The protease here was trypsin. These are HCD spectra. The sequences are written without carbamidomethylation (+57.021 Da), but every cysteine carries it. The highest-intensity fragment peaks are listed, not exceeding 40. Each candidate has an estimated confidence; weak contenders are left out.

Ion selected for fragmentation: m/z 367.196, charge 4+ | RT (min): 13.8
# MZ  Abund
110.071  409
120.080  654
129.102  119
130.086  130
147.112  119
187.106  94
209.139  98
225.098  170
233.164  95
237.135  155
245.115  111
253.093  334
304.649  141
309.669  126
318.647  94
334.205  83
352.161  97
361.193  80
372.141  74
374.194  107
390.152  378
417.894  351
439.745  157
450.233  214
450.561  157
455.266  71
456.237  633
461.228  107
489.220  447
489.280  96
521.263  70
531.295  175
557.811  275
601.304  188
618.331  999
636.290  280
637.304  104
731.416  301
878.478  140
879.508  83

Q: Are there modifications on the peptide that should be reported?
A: Nope.

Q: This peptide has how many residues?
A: Residue count: 12.

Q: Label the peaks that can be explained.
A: 147.112 is y1 +K | 531.295 is y4 +NRN | 618.331 is y5 +S | 309.669 is y5^2+ | 731.416 is y6 +I | 878.478 is y7 +F | 439.745 is y7^2+ | 489.280 is y8^2+ +V | 557.811 is y9^2+ +H | 417.894 is y10^3+ +H | 456.237 is y11^3+ +D | 352.161 is b3 +VDH | 489.220 is b4 +H | 245.115 is b4^2+ | 129.102 is y1-H2O | 130.086 is y1-NH3 | 601.304 is y5-NH3 | 187.106 is a2 | 461.228 is a4 | 209.139 is internal HV-CO | 225.098 is internal DH-CO | 237.135 is internal HV | 253.093 is internal DH | 374.194 is internal HHV | 390.152 is internal DHH | 521.263 is internal HHVF | 110.071 is imm. H | 120.080 is imm. F

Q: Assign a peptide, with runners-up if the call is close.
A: VDHHVFISNRNK
Certainty: confident, 99%

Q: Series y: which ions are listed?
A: y1, y4, y5, y6, y7, y8, y9, y10 and y11.

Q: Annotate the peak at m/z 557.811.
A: m/z 557.811 is y9^2+: the last 9 residues (HVFISNRNK), charge 2+.

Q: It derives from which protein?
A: Zinc finger protein 638 (ZNF638, Q14966), residues 1034 to 1045.

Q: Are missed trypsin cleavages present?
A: 1 found, after R10.